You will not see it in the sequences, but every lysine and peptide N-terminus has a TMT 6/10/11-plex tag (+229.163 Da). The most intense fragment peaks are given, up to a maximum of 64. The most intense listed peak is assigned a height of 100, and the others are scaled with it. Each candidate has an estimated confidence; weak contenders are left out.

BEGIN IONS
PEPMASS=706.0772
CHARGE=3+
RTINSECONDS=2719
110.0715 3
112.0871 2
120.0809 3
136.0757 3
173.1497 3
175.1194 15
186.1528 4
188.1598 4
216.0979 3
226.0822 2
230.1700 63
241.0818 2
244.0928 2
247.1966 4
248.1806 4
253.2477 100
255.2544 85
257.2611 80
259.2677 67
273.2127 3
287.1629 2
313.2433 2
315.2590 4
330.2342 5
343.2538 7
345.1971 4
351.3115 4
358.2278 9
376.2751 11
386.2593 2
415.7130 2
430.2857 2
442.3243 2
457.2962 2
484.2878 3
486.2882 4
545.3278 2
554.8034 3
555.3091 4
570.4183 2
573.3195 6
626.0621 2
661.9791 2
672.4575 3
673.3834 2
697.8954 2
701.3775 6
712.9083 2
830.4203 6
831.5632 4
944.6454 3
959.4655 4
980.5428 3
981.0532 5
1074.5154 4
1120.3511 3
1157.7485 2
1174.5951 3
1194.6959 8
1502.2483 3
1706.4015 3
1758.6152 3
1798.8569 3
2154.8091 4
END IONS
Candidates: {"QQSQEENVIVKLSR": "probable, 90%"}
Chemical formula: C85[13C]8H160N24[15N]2O29; Monoisotopic mass: 2115.2054 Da; Share of listed intensity explained: 22%; Observed mass: 2115.210 Da
Matched peaks: y1 at 175.12; y5 at 831.56; y6 at 944.65; y8 at 1157.75; b1 at 358.23; b2 at 486.29; b3 at 573.32; b4 at 701.38; b5 at 830.42; b6 at 959.47; b3-H2O at 555.31; a1 at 330.23; a3 at 545.33; a4 at 673.38; imm R-NH3 at 112.09; whole tag at 230.17

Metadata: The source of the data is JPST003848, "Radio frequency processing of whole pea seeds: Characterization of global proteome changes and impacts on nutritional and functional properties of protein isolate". Taxonomy: Lathyrus oleraceus subsp. oleraceus. Experimental condition: material: seed protein isolate. The proteins underwent trypsin digestion. Which instrument? Q Exactive.